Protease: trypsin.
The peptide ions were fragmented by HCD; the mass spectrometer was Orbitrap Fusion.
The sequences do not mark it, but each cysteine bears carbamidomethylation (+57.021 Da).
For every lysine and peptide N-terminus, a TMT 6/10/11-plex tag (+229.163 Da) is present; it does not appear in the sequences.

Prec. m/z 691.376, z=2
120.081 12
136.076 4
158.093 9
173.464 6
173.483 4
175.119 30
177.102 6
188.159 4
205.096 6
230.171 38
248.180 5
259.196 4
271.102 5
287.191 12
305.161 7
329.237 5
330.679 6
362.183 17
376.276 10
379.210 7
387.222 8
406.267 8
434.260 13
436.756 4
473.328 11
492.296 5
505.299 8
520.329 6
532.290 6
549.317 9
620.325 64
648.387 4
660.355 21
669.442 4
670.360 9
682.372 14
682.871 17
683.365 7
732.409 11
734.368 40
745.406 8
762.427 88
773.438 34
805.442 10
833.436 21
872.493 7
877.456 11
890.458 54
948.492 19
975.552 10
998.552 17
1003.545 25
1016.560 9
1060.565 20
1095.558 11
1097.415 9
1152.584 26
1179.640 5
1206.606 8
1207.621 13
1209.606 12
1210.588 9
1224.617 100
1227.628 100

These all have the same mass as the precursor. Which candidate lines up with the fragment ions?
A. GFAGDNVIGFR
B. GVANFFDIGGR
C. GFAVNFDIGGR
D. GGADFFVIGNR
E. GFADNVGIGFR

Choice E, GFADNVGIGFR. Matching b and y ions: 13 for A, 4 for B, 8 for C, 4 for D and 19 for E.

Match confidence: 0.99
Assignments:
imm F	120.081
y1-17	158.093
y1	175.119
internal GF-28	177.102
internal GF	205.096
whole tag	230.171
a1	259.196
b1	287.191
y2-17	305.161
y3-17	362.183
y3	379.210
a2	406.267
b2	434.260
y4	492.296
b3	505.299
y5-17	532.290
y5	549.317
b4	620.325
y6	648.387
parent-18^2	682.372
parent-17^2	682.871
b5	734.368
y7-17	745.406
y7	762.427
a6	805.442
b6	833.436
y8	877.456
b7	890.458
y9	948.492
a8	975.552
b8	1003.545
b9	1060.565
y10	1095.558
a10	1179.640
b10	1207.621